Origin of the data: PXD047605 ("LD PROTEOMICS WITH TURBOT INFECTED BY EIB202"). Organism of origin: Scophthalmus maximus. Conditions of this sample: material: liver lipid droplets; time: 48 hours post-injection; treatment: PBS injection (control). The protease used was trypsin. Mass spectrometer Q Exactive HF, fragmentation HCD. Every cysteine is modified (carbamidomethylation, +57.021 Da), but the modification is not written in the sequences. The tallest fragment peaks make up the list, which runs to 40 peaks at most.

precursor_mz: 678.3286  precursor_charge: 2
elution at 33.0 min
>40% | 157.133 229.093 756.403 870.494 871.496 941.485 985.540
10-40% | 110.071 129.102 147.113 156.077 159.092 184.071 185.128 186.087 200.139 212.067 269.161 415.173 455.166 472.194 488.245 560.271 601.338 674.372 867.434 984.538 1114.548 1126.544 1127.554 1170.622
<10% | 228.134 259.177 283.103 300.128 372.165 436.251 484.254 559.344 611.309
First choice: NNWGQPVYQLH
Certainty: 99%
Could also be: -
Elemental formula: C62H86N18O17
Theoretical neutral mass: 1354.6418 Da
Precursor mass error: +0.6 ppm
Precursor neutral mass: 1354.643 Da
Order not shown by the fragments: P6-Q9
Peak labels:
Imm-H	110.071
y1	156.077
Imm-W	159.092
b2-NH3	212.067
b2	229.093
y2	269.161
int WGQ	372.165
b3	415.173
b4-NH3	455.166
b4	472.194
int PVYQL	601.338
y6	756.403
y7-NH3	867.434
y8	941.485
y9	1127.554